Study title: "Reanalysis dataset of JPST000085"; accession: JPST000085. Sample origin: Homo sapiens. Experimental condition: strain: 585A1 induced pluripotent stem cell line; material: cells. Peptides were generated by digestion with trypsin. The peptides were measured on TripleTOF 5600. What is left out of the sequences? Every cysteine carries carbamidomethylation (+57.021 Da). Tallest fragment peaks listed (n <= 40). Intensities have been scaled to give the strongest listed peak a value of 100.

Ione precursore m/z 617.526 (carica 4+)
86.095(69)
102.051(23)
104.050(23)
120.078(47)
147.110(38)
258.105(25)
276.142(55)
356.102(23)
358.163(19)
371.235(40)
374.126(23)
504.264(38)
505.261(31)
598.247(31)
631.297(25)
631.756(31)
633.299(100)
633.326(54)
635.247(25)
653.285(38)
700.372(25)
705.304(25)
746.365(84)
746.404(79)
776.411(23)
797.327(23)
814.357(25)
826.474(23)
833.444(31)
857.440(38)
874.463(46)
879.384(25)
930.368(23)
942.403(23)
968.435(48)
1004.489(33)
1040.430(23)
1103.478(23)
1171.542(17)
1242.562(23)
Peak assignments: 86.10: L/I immonium, 104.05: M immonium, 120.08: F immonium, 147.11: y1+, 258.11: internal-EQ, 371.24: y3-H2O+, 504.26: y4+, 631.76: b10++, 633.30: y5+, 746.40: y6+, 797.33: b13++, 857.44: y7-NH3+, 874.46: y7+
Top hit: FQQDDAHIFCAMEQIEDEIK (fairly high, 90%)
Modified residues: only the fixed ones
Explained intensity: 42%
Measured neutral mass: 2466.075 Da
Order not shown by the fragments: F1-C10, A11-E13, D17-I19